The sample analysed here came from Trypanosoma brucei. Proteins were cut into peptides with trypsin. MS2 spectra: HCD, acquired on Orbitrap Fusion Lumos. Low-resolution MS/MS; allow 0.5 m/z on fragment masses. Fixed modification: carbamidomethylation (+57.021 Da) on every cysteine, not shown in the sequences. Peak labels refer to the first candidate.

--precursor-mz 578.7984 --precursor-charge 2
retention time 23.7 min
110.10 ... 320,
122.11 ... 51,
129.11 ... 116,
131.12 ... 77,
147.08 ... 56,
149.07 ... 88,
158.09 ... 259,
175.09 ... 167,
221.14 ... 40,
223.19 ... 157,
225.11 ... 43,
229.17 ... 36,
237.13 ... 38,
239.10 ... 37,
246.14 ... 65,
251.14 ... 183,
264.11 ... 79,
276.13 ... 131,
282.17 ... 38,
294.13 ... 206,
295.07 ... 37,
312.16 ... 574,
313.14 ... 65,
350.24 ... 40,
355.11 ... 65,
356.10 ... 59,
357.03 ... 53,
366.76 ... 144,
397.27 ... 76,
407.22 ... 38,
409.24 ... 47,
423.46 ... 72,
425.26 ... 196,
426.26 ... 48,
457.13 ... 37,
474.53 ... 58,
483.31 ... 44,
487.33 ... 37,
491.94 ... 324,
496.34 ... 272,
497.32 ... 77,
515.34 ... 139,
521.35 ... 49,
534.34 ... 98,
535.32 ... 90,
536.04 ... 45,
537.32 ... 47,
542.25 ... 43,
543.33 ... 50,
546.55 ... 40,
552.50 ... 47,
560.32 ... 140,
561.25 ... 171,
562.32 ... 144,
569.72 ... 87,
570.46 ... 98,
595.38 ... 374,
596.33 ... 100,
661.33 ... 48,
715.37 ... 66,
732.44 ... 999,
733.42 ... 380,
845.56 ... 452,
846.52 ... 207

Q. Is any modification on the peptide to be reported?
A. None.

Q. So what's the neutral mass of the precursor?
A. Take the m/z, subtract 1.00728, multiply what remains by 2, and you get 1155.582 Da.

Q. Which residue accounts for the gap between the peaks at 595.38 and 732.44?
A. A residue mass of 137.06, that of histidine (H), matches the observed gap of 137.06.

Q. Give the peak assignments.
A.
- H immonium, 110.10
- a2, 147.08
- y1-NH3 or b2-NH3, 158.09
- b2 or y1, 175.09
- y2-NH3, 229.17
- y2, 246.14
- b3-H2O, 294.13
- b3, 312.16
- y6++, 366.76
- a4, 397.27
- b4-H2O, 407.22
- y3, 409.24
- b4, 425.26
- b4 isotope, 426.26
- y8++ or b9++, 491.94
- y4, 496.34
- y4 isotope, 497.32
- a5, 534.34
- b5, 562.32
- p-H2O++, 569.72
- y5, 595.38
- y5 isotope, 596.33
- b6, 661.33
- y6-NH3, 715.37
- y6, 732.44
- y6 isotope, 733.42
- y7, 845.56
- y7 isotope, 846.52

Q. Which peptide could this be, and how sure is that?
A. SSHLHVSYAR
Match confidence: 0.99

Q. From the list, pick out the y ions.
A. y2, y3, y4, y5, y6 and y7.

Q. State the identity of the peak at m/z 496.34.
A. m/z 496.34 corresponds to y4, i.e. the last 4 residues (SYAR), charge 1+.

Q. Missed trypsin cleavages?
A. Missed cleavages: none.

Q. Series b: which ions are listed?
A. b3, b4, b5 and b6.